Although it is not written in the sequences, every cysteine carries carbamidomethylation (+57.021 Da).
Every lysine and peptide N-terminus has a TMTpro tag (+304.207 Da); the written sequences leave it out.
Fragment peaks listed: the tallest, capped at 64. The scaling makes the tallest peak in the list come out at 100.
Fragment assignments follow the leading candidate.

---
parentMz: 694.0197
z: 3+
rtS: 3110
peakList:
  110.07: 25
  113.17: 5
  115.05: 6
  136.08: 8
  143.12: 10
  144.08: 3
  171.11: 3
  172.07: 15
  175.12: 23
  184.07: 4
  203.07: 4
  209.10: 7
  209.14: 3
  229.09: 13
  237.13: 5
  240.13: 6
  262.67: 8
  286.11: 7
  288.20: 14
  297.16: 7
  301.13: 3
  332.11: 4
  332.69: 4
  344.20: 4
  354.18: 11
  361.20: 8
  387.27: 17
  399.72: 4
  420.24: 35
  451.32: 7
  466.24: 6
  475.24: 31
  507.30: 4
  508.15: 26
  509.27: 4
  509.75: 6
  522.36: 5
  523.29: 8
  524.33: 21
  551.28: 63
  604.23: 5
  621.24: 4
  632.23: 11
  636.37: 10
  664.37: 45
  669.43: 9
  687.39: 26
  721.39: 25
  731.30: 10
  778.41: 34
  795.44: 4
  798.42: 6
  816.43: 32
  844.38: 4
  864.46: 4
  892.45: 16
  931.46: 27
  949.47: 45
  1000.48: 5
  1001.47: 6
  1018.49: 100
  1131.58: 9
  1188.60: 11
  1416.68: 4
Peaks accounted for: 175.12 y1 +R, 288.20 y2 +I, 387.27 y3 +V, 524.33 y4 +H, 262.67 y4 2+, 687.39 y5 +Y, 344.20 y5 2+, 816.43 y6 +E, 931.46 y7 +D, 466.24 y7 2+, 1018.49 y8 +S, 509.75 y8 2+, 1131.58 y9 +I, 1188.60 y10 +G, 1416.68 y13 +GGN, 420.24 b1 +D, 551.28 b2 +M, 664.37 b3 +L, 721.39 b4 +G, 778.41 b5 +G, 892.45 b6 +N, 949.47 b7 +G, 507.30 y4-NH3, 798.42 y6-H2O, 399.72 y6-H2O 2+, 1000.48 y8-H2O, 1001.47 y8-NH3, 523.29 a2, 636.37 a3, 864.46 a6, 115.05 internal-GG, 143.12 internal-LG-CO, 144.08 internal-GN-CO, 171.11 internal-LG, 172.07 internal-GN, 203.07 internal-SD, 209.14 internal-HV-CO, 229.09 internal-GGN, 237.13 internal-HV, 286.11 internal-GGNG, 301.13 internal-YH, 332.11 internal-SDE, 110.07 H immonium, 136.08 Y immonium
Peptide call: DMLGGNGISDEYHVIR (prob. 99%)
Calculated monoisotopic mass: 2079.0380 Da; Precursor error: -0.3 ppm; Matched intensity: 81%; Cleavages seen: 15 of 15; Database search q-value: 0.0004; Protein's organism: Homo sapiens; Observed mass: 2079.037 Da; Residues whose order the peaks leave open: none

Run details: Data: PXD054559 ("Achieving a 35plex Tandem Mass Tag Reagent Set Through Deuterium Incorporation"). Organism(s): Homo sapiens. Recorded for this sample: material: cells. The peptides result from digestion with trypsin. Fragmentation = HCD.